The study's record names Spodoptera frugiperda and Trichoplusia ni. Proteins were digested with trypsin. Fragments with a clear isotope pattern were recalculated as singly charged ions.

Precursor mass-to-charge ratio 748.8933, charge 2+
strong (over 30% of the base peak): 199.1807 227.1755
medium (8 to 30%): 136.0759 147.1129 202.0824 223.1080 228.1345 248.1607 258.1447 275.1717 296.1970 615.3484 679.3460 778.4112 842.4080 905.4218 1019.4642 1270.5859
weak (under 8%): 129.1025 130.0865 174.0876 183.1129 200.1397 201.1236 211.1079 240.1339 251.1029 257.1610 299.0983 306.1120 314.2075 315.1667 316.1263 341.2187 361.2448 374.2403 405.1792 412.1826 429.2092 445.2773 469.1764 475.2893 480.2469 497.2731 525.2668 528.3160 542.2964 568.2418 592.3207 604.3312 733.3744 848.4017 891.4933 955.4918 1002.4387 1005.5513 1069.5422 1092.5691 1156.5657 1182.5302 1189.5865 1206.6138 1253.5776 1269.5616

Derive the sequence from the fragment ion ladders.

The precursor appears at m/z 748.8933 with charge 2+; its neutral mass is 1495.772 Da.

Stepping through the y ions from the C-terminus, beginning from water plus a proton (19.018):
y1 147.1129: +128.0951 = K
y2 275.1717: +128.0588 = Q
y3 374.2403: +99.0686 = V
y4 445.2773: +71.0370 = A
y6 679.3460: +234.0687 = maybe M(+15.99) + S; order not shown
y7 842.4080: +163.0620 = Y
y8 955.4918: +113.0838 = L/I
y9 1069.5422: +114.0504 = N
y10 1156.5657: +87.0235 = S
Delta mass, final y ion to intact peptide (MH+): 340.21 = a gap, left open

For the b series, read from the N-terminus and start from a proton (1.007):
b2 227.1755: +226.1682 = possibly L/I + L/I
b3 341.2187: +114.0432 = N
b5 542.2964: +201.0777 = maybe N + S; order not shown

Combined: {226.1682}NSNLY{234.0687}AVQK. These steps give only the mass of each gap. L stands for leucine or isoleucine, which have the same mass.

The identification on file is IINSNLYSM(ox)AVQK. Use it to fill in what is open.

226.1682 = II (calculated 226.168)
234.0687 = SM(ox) (calculated 234.067)
The whole peptide comes to 1495.770 Da, against 1495.772 measured.

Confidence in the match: very strong, 99%
What each peak is: y1 (147.1129), y2 (275.1717), y3 (374.2403), y4 (445.2773), y6 (679.3460), y7 (842.4080), y8 (955.4918), y9 (1069.5422), y10 (1156.5657), b2 (227.1755), b3 (341.2187), b5 (542.2964), y1-H2O (129.1025), y1-NH3 (130.0865), y2-H2O (257.1610), y2-NH3 (258.1447), y5-CH4SO (528.3160), y6-CH4SO (615.3484), y7-CH4SO (778.4112), y8-CH4SO (891.4933), y10-CH4SO (1092.5691), y11-CH4SO (1206.6138), y11-NH3 (1253.5776), b5-NH3 (525.2668), a2 (199.1807), internal NS-CO (174.0876), internal IN-CO (200.1397), internal NS (202.0824), internal YS-CO (223.1080), internal IN (228.1345), internal YS (251.1029), internal SM(ox)A (306.1120), internal INS (315.1667), internal NSN (316.1263), internal SM(ox)AV (405.1792), internal INSN (429.2092), internal YSM(ox)A (469.1764), Imm-Y (136.0759)